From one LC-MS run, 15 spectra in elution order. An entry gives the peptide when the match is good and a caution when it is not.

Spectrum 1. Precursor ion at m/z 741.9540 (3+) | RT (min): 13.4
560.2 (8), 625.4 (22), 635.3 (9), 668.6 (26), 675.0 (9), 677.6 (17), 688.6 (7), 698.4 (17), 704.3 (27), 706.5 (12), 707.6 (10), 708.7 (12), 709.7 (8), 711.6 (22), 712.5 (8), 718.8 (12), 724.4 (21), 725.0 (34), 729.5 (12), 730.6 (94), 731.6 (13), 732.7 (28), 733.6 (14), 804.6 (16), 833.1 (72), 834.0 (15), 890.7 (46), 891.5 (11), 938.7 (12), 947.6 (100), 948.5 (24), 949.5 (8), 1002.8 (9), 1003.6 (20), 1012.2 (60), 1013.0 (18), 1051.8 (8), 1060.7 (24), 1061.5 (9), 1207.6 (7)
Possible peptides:
#1 NSENDGEGGDNDDEETGRGEK - 90%
Interpreted peaks: b5 = 560.2 | y11++ = 625.4 | y13++ = 711.6 | b14++ = 725.0 | y15++ = 804.6 | y16++ = 833.1 | y17++ = 890.7 | y18++ = 947.6 | y19++ = 1012.2

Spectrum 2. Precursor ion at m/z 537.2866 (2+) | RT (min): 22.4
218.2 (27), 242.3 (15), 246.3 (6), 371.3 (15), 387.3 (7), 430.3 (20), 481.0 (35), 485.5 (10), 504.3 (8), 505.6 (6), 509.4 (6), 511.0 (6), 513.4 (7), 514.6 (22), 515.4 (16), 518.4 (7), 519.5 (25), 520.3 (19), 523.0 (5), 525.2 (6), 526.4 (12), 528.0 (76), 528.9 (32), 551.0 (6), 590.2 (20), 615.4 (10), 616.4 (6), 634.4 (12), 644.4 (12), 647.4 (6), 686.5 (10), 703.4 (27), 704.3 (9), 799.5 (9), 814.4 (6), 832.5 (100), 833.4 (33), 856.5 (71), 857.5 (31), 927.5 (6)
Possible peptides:
#1 LKELC[+57.0215]PDAK - 99%
Interpreted peaks: y2 = 218.2 | b2 = 242.3 | b3 = 371.3 | y4 = 430.3 | y8++ = 481.0 | prec-H2O++ = 528.0 | y5 = 590.2 | b5 = 644.4 | y6 = 703.4 | y6 isotope = 704.3 | y7-H2O = 814.4 | y7 = 832.5 | y7 isotope = 833.4 | b7 = 856.5 | b7 isotope = 857.5 | b8 = 927.5

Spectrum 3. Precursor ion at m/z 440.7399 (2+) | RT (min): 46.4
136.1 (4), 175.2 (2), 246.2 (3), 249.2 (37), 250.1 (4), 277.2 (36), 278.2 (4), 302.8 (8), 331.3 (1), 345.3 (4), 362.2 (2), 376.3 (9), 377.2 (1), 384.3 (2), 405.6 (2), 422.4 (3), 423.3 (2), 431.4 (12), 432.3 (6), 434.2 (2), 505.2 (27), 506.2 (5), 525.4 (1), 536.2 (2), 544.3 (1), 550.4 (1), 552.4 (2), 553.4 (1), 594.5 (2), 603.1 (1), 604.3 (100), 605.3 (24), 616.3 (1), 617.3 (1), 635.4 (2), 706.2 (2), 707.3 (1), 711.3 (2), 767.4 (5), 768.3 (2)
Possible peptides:
#1 LYVC[+57.0215]VAR - 99%
Interpreted peaks: Imm-Y = 136.1 | y2 = 246.2 | a2 = 249.2 | b2 = 277.2 | y5++ = 302.8 | y3 = 345.3 | b3 = 376.3 | b3 isotope = 377.2 | y6++ = 384.3 | y4 = 505.2 | y4 isotope = 506.2 | b4 = 536.2 | y5 = 604.3 | y5 isotope = 605.3 | b5 = 635.4 | y6 = 767.4 | y6 isotope = 768.3

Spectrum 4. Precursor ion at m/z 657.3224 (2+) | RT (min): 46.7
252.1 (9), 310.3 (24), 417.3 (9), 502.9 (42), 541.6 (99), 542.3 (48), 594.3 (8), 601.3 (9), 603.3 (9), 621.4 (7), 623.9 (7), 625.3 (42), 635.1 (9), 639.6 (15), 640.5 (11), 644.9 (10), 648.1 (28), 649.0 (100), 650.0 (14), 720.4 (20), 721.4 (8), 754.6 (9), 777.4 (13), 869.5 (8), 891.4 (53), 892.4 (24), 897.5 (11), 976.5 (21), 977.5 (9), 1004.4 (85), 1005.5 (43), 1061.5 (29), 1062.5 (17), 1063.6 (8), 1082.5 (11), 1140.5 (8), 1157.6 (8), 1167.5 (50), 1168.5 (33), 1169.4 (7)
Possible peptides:
#1 RMETMAGNLYK - 99%
Interpreted peaks: y2 = 310.3 | b3 = 417.3 | b9++ = 502.9 | y5 = 594.3 | a5 = 621.4 | prec-H2O++ = 648.1 | b6 = 720.4 | b6 isotope = 721.4 | b7 = 777.4 | b8 = 891.4 | b8 isotope = 892.4 | y8 = 897.5 | a9 = 976.5 | b9 = 1004.4 | b9 isotope = 1005.5 | y10-NH3 = 1140.5 | y10 = 1157.6 | b10 = 1167.5 | b10 isotope = 1168.5

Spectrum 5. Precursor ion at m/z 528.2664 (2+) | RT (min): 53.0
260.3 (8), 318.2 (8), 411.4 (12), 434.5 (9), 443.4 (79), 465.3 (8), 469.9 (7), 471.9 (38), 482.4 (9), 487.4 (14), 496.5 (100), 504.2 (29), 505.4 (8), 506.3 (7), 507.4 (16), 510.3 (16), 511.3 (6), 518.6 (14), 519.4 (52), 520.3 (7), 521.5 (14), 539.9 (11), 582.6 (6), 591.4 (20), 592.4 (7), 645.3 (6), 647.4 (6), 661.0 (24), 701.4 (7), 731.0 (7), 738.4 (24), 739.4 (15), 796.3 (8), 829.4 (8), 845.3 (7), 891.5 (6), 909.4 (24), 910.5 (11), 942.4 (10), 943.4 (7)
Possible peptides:
#1 LGM[+15.9949]M[+15.9949]SPFIK - 99%
Interpreted peaks: y2 = 260.3 | b3 = 318.2 | y7++ = 443.4 | b4 = 465.3 | y8++ = 471.9 | y4 = 504.2 | y4 isotope = 505.4 | prec-H2O++ = 519.4 | y5 = 591.4 | y5 isotope = 592.4 | y6 = 738.4 | y6 isotope = 739.4 | b7 = 796.3 | b8-H2O = 891.5 | b8 = 909.4 | b8 isotope = 910.5 | y8 = 942.4 | y8 isotope = 943.4

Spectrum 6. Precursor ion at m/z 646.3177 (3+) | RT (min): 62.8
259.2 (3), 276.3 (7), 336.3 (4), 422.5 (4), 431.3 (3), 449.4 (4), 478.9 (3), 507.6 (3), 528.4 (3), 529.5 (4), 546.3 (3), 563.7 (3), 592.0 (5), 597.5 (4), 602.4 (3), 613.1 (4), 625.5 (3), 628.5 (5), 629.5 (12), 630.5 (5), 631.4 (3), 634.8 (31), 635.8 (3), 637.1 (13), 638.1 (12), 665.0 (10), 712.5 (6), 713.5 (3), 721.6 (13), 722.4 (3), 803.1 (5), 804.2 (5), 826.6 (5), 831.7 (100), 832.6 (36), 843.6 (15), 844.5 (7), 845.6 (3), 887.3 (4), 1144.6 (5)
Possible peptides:
#1 FQGYLANMDGKPSPAGQR - 99%
Interpreted peaks: b2-NH3 = 259.2 | b2 = 276.3 | y4 = 431.3 | y9++ = 449.4 | y5 = 528.4 | y12++ = 629.5 | y13++ = 665.0 | y14++ = 721.6 | y15++ = 803.1 | y16++ = 831.7

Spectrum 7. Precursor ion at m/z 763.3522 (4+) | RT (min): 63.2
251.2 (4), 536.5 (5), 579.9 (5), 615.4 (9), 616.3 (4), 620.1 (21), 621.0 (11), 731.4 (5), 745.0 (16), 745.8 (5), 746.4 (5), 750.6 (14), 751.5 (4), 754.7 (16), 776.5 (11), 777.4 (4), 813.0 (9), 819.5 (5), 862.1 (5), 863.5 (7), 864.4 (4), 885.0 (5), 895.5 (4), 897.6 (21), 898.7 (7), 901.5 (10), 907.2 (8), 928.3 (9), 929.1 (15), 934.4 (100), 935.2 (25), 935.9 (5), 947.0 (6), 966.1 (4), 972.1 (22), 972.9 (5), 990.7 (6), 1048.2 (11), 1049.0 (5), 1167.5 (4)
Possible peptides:
#1 HIVINNGAHDSVGGQPTDAGNHEDFSFSK - 99%
Interpreted peaks: b2 = 251.2 | b10++ = 536.5 | y5 = 615.4 | y5 isotope = 616.3 | y11++ = 620.1 | y21+++ = 745.0 | b15++ = 750.6 | y14++ = 776.5 | b24+++ = 813.0 | b8 = 819.5 | y25+++ = 863.5 | y17++ = 897.6 | y26+++ = 901.5 | b18++ = 907.2 | y27+++ = 934.4 | y18++ = 947.0 | y28+++ = 972.1 | y19++ = 990.7 | y20++ = 1048.2 | y10 = 1167.5

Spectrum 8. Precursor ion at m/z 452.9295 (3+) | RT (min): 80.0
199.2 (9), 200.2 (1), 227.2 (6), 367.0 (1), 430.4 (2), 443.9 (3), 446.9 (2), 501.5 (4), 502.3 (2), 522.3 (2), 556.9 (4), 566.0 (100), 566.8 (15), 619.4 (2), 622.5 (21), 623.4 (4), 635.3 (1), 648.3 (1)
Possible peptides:
#1 LLEDREVELLK - 99%
Interpreted peaks: a2 = 199.2 | b2 = 227.2 | y7++ = 443.9 | prec-H2O+++ = 446.9 | y8++ = 501.5 | y9-H2O++ = 556.9 | y9++ = 566.0 | y10++ = 622.5

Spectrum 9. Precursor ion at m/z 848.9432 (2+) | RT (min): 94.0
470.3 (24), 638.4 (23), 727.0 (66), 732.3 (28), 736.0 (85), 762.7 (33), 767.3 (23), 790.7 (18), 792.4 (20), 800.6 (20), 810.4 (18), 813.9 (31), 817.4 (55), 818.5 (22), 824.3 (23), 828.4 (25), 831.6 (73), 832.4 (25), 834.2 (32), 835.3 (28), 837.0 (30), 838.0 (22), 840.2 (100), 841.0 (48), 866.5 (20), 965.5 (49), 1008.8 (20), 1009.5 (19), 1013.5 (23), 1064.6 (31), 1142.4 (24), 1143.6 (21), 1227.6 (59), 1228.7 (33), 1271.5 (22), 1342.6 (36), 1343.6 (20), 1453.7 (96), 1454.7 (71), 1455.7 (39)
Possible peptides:
#1 SRPEYVLPVNFYGR - 90%
Interpreted peaks: b4 = 470.3 | y5-H2O = 638.4 | b6 = 732.3 | b7-NH3 = 828.4 | prec-H2O++ = 840.2 | y8 = 965.5 | a9 = 1013.5 | y9 = 1064.6 | y10 = 1227.6 | y10 isotope = 1228.7 | y12 = 1453.7 | y12 isotope = 1454.7

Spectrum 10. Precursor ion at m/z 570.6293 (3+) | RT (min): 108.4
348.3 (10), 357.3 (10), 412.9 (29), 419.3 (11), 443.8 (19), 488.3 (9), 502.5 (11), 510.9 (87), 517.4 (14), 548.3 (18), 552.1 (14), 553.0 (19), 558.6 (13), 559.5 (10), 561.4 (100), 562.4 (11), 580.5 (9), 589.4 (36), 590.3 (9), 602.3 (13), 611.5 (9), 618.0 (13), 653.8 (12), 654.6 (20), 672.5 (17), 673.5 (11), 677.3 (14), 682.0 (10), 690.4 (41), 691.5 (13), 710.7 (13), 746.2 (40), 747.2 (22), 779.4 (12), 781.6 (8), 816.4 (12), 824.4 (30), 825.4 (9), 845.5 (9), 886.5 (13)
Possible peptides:
#1 FSQILTPVFEEASNK - 99%
Interpreted peaks: y3 = 348.3 | y7++ = 412.9 | y4 = 419.3 | b8++ = 443.8 | y9++ = 510.9 | b9++ = 517.4 | y5 = 548.3 | y10++ = 561.4 | b5 = 589.4 | b5 isotope = 590.3 | y11++ = 618.0 | y6 = 677.3 | b12++ = 682.0 | b6 = 690.4 | b6 isotope = 691.5 | y7 = 824.4 | y7 isotope = 825.4 | b8 = 886.5

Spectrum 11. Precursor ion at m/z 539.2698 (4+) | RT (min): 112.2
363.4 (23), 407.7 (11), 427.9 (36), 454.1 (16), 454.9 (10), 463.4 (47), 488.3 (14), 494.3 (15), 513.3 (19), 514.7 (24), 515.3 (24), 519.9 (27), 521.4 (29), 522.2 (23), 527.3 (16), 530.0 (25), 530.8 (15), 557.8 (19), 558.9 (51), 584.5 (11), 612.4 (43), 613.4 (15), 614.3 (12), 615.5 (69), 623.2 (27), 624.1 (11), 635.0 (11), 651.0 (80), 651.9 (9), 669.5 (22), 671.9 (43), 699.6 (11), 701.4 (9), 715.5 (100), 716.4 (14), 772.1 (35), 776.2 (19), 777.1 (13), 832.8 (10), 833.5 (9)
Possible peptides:
#1 RSPTAVLEALEETVGHEC[+57.0215]R - 99%
Interpreted peaks: b7++ = 363.4 | b8++ = 427.9 | b9++ = 463.4 | b5 = 513.3 | b10++ = 519.9 | y9++ = 558.9 | b11++ = 584.5 | b6 = 612.4 | b6 isotope = 613.4 | y10++ = 615.5 | y11++ = 651.0 | b13++ = 699.6 | y12++ = 715.5 | y13++ = 772.1

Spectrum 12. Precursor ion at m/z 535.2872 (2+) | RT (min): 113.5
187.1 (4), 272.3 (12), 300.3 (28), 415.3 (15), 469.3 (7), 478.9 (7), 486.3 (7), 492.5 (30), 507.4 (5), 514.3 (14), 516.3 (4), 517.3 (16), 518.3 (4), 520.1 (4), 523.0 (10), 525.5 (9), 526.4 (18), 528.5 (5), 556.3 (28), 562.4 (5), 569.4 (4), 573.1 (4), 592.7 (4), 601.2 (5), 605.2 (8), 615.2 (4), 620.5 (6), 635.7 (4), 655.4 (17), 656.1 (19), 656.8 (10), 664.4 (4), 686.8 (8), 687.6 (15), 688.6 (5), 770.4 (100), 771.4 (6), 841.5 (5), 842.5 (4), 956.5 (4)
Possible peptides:
#1 LWDVSTVLH - 99%
Interpreted peaks: a2 = 272.3 | b2 = 300.3 | b3 = 415.3 | y4 = 469.3 | y8++ = 478.9 | a4 = 486.3 | b4 = 514.3 | prec-H2O++ = 526.4 | y5 = 556.3 | b5 = 601.2 | y6 = 655.4 | y7 = 770.4 | y7 isotope = 771.4 | y8 = 956.5

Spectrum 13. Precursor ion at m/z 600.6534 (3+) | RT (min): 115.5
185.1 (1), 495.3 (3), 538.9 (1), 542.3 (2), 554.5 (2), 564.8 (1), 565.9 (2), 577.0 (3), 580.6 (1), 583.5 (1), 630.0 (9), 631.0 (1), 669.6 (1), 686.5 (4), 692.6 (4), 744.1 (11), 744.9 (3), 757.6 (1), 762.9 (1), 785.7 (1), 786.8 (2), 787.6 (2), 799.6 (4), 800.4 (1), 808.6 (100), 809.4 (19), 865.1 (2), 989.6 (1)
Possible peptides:
#1 AIEDLGLLEEVPMDKK - 90%
Interpreted peaks: y15+++ = 577.0 | y11++ = 630.0 | y12++ = 686.5 | y13++ = 744.1 | y14-H2O++ = 799.6 | y14++ = 808.6

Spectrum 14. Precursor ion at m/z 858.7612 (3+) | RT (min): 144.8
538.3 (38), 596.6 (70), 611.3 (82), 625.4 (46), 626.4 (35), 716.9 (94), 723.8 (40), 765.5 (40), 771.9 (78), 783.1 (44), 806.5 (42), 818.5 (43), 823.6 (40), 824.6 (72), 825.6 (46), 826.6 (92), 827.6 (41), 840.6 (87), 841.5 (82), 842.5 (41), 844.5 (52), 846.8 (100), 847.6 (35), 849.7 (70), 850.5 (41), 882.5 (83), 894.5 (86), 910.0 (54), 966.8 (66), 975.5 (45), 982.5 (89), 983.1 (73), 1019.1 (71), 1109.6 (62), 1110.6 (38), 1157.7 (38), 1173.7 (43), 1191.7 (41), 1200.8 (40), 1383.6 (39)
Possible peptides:
#1 LADDPVPDDPQGYPIVGSISSYIR - 90%
Interpreted peaks: y4 = 538.3 | b6 or b12++ = 611.3 | y5 = 625.4 | b8 = 823.6 | y8 = 882.5 | b19++ = 975.5 | y18++ = 982.5 | b20++ = 1019.1 | y11 = 1191.7 | b23++ = 1200.8 | b13 = 1383.6

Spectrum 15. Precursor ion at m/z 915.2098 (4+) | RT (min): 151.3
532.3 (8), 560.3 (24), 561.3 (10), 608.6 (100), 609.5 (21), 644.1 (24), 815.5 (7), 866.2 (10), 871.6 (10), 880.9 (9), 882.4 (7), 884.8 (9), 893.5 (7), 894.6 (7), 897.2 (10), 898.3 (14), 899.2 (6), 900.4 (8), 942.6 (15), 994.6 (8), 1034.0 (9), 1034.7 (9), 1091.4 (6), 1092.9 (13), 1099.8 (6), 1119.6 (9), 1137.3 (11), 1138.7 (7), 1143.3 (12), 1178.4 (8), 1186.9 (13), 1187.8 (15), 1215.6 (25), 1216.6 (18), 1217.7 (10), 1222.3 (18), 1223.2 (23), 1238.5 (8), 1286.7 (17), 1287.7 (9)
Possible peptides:
#1 LFDAIPSPYDNQIQAENANNGVAPPDLSYVVLGR - 60%
Interpreted peaks: a5 = 532.3 | b5 = 560.3 | b5 isotope = 561.3 | y11++ = 608.6 | y12++ = 644.1 | y17++ = 871.6 | b18++ = 994.6 | y21++ = 1092.9 | b20-H2O++ = 1099.8 | b10 = 1119.6 | b21++ = 1137.3 | b22++ = 1186.9 | y11 or b11-H2O = 1215.6 | b23++ = 1222.3 | y12 = 1286.7 | y12 isotope = 1287.7

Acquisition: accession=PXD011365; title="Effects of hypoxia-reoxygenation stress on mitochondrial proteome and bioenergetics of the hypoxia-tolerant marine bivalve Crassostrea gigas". The sample analysed here came from Magallana gigas. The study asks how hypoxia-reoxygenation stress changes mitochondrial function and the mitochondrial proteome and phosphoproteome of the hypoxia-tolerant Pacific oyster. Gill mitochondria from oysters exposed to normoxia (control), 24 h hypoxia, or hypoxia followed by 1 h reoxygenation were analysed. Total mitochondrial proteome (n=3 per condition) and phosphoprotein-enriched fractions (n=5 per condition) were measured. Sample conditions: material: gill mitochondria; extract: phosphoprotein-enriched mitochondrial proteins. Digest: trypsin. Fragmentation technique: CID. The fragment scans are low resolution (about ±0.5 m/z).